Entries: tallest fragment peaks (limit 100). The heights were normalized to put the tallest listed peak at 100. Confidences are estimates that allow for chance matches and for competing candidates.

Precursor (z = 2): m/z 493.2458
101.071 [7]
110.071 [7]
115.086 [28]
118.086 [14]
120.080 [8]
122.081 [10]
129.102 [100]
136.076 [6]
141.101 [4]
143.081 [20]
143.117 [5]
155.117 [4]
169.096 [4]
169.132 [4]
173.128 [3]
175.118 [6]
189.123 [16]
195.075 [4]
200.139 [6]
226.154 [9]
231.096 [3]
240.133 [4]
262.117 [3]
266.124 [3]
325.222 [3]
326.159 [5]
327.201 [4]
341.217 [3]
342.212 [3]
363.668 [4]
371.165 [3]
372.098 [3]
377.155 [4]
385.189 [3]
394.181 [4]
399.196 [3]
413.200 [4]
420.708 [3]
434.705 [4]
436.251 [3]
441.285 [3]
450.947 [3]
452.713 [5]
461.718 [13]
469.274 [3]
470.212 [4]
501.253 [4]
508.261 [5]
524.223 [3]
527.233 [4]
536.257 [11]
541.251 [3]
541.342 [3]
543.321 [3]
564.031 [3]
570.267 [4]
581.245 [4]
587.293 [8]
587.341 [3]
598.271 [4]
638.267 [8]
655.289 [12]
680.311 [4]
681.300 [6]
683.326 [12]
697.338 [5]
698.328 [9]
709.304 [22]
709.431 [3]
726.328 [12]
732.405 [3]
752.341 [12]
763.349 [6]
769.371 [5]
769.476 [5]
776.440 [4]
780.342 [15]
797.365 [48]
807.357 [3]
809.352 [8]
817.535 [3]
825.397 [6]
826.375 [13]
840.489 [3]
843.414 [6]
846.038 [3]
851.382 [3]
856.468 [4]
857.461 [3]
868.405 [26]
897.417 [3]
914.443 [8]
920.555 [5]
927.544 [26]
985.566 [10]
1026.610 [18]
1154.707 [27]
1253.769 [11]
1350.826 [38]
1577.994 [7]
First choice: AAQQHFNAV (99%)
Formula: C43H64N14O13
Theoretical neutral mass: 984.4777 Da
Precursor mass error: -0.7 ppm
Matched intensity: 35%
Cleavages seen: 7 of 8
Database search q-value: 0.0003
Stretches of unproven order: none
Annotated peaks: {"b7": 797.365, "a2": 115.086, "b8": 868.405, "b2": 143.081, "y2": 189.123, "b7-NH3": 780.342, "y1": 118.086, "y7-NH3": 826.375, "b6": 683.326, "b5": 536.257, "y6-NH3": 698.328, "imm(F)": 120.080, "y8": 914.443, "y5": 587.293, "imm(Q)": 101.071, "imm(H)": 110.071, "y7": 843.414, "a5": 508.261, "a7": 769.371, "QHFN internal": 527.233, "QQH internal": 394.181, "b8++": 434.705, "y5-NH3": 570.267, "HFNA internal": 470.212, "b4": 399.196, "QQHF internal": 541.251, "y8-NH3": 897.417, "b8-NH3": 851.382}

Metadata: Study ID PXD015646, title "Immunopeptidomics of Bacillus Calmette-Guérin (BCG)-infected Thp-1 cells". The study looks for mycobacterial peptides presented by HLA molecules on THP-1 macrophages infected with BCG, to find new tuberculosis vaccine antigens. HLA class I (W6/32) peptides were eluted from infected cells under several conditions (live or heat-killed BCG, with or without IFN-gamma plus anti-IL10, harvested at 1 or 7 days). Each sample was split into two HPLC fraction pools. Recorded for this sample: organism: Homo sapiens infected with Mycobacterium bovis BCG; strain: THP-1; material: macrophage-like cells (PMA-differentiated); treatment: infection with BCG-GFP; extract: HLA class I-bound peptides (W6/32 immunoprecipitation); fraction: pooled odd HPLC fractions. The spectra come from peptides that were not subjected to protease digestion. The spectra were recorded on Orbitrap Fusion Lumos.